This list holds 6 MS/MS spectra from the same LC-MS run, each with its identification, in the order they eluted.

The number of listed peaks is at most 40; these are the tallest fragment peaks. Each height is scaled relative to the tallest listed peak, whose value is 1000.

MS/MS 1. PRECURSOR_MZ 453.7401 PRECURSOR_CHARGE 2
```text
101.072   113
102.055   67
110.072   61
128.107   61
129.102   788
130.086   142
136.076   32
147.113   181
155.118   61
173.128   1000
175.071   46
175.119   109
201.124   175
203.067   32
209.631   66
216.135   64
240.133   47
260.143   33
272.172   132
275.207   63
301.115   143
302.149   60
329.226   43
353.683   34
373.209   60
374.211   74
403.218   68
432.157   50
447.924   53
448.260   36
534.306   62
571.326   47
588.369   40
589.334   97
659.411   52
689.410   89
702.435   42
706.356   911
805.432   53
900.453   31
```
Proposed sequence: TVGDQMKK (very high, 98%)
Modified residues: none
Backbone bonds with an ion: 5 of 7
Measured neutral mass: 905.466 Da
Annotated peaks: {"y1": 147.113, "y2": 275.207, "y4": 534.306, "y6": 706.356, "y6^2": 353.683, "y7": 805.432, "y7^2": 403.218, "b2": 201.124, "y1-H2O": 129.102, "y1-NH3": 130.086, "b3-H2O": 240.133, "a2": 173.128, "MK internal": 260.143, "GDQ internal": 301.115, "GDQM internal": 432.157, "Q immonium": 101.072}

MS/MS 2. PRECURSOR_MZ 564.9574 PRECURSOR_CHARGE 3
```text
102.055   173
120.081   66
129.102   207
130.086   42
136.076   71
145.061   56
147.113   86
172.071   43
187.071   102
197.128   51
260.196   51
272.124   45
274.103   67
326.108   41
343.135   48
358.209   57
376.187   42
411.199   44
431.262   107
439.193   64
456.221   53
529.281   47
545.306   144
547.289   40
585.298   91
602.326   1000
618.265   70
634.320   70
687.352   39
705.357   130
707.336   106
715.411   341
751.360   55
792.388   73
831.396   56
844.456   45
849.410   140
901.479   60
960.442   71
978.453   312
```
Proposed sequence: DGVKFSASGELGNGNIK (very high, 99%)
Modified residues: none
Backbone bonds with an ion: 12 of 16
Measured neutral mass: 1691.850 Da
Annotated peaks: {"y1": 147.113, "y2": 260.196, "y4": 431.262, "y5": 545.306, "y6": 602.326, "y7": 715.411, "y7^2": 358.209, "y8": 844.456, "y9": 901.479, "b3": 272.124, "b5": 547.289, "b6": 634.320, "b7": 705.357, "b8": 792.388, "b9": 849.410, "b10": 978.453, "y1-H2O": 129.102, "y1-NH3": 130.086, "y6-NH3": 585.298, "b5-H2O": 529.281, "b7-H2O": 687.352, "b9-H2O": 831.396, "b10-H2O": 960.442, "a2": 145.061, "GN internal": 172.071, "GE internal": 187.071, "SGE internal": 274.103, "GNGN internal": 343.135, "E immonium": 102.055, "F immonium": 120.081}

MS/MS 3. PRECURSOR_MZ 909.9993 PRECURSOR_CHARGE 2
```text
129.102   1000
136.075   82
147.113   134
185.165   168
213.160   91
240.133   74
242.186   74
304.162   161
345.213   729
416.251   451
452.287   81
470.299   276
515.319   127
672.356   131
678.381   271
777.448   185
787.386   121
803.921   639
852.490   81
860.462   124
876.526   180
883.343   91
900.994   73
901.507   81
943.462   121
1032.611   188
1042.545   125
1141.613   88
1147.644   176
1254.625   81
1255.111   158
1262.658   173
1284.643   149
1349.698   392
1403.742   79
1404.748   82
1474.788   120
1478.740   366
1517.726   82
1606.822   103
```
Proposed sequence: VLKESDDGVVVYVAPTK (very high, 99%)
Modified residues: none
Backbone bonds with an ion: 14 of 16
Measured neutral mass: 1817.984 Da
Annotated peaks: {"y1": 147.113, "y3": 345.213, "y4": 416.251, "y5": 515.319, "y6": 678.381, "y7": 777.448, "y8": 876.526, "y10": 1032.611, "y11": 1147.644, "y12": 1262.658, "y13": 1349.698, "y14": 1478.740, "y15": 1606.822, "y15^2": 803.921, "y16^2": 860.462, "b2": 213.160, "b4": 470.299, "b6": 672.356, "b7": 787.386, "b10": 1042.545, "b11": 1141.613, "b13": 1403.742, "b14": 1474.788, "y1-H2O": 129.102, "b4-H2O": 452.287, "a2": 185.165, "p-H2O^2": 900.994, "LK internal": 242.186, "Y immonium": 136.075, "b13 13C": 1404.748}

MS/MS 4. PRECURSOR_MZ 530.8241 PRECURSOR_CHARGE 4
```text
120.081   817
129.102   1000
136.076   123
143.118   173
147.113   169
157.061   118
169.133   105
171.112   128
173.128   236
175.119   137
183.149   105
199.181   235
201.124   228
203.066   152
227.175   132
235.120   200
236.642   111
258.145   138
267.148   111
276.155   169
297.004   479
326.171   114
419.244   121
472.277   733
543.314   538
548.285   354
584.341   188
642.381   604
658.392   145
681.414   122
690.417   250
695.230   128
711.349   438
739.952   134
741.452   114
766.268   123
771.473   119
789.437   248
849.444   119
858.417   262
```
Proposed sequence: ILKPGSTALKTPTAVVAPVEK (high, 90%)
Modified residues: none
Backbone bonds with an ion: 7 of 20
Measured neutral mass: 2119.267 Da
Annotated peaks: {"y1": 147.113, "y2": 276.155, "y4": 472.277, "y4^2": 236.642, "y5": 543.314, "y6": 642.381, "y7": 741.452, "b2": 227.175, "b14^2": 690.417, "b15^2": 739.952, "y1-H2O": 129.102, "y2-H2O": 258.145, "b3-H2O^2": 169.133, "b14-H2O^2": 681.414, "a2": 199.181, "PVE internal": 326.171}

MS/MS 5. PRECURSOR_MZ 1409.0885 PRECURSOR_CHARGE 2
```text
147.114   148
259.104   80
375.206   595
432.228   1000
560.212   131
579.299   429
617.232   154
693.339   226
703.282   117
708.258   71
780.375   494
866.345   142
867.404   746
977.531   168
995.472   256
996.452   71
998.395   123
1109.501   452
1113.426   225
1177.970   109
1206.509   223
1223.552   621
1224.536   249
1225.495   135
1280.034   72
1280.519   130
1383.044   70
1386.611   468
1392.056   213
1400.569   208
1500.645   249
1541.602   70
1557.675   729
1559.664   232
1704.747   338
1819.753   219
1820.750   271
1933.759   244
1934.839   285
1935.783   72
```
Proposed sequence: GSNFGGGGSYNDFGNYNNQSSNFGPMK (very high, 99%)
Modified residues: none
Backbone bonds with an ion: 17 of 26
Measured neutral mass: 2816.162 Da
Annotated peaks: {"y1": 147.114, "y3": 375.206, "y4": 432.228, "y5": 579.299, "y6": 693.339, "y7": 780.375, "y8": 867.404, "y9": 995.472, "y10": 1109.501, "y11": 1223.552, "y12": 1386.611, "y13": 1500.645, "y14": 1557.675, "y15": 1704.747, "y16": 1819.753, "y23^2": 1206.509, "y24^2": 1280.034, "b3": 259.104, "b11": 998.395, "b12": 1113.426, "b7-NH3": 560.212, "b8-NH3": 617.232, "b9-H2O": 703.282, "b10-H2O": 866.345, "b19-NH3": 1933.759, "p-NH3^2": 1400.569, "y16 13C": 1820.750}

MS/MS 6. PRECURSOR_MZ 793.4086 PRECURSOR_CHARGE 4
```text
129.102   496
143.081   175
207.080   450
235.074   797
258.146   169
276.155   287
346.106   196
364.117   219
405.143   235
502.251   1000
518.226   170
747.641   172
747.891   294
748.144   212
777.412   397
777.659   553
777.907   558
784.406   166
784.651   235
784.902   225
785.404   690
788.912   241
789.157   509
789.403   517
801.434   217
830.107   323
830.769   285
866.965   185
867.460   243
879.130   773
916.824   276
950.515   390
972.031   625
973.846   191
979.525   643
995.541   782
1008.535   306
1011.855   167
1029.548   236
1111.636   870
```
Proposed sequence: M(ox)SSTIFSTGGKDPLSANHSLKPLPSVPEEK (high, 90%)
Modified residues: oxidation on M1
Backbone bonds with an ion: 13 of 29
Measured neutral mass: 3169.605 Da
Annotated peaks: {"y2": 276.155, "y4": 502.251, "y7": 785.404, "y9": 995.541, "y16^2": 866.965, "y18^2": 972.031, "y19^2": 1029.548, "y24^3": 830.107, "y25^3": 879.130, "y26^3": 916.824, "y27^3": 950.515, "y28^3": 979.525, "y29^3": 1008.535, "b2": 235.074, "y1-H2O": 129.102, "y2-H2O": 258.146, "b4-H2O": 405.143, "b5-H2O": 518.226, "a2": 207.080, "p-CH4SO^4": 777.412, "p-NH3^4": 789.157, "p-CH4SO^4 13C": 777.659, "p-CH4SO^4 13C2": 777.907, "p-NH3^4 13C": 789.403, "y16^2 13C": 867.460}

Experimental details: The analysed material came from Homo sapiens. Fragmentation was carried out by HCD.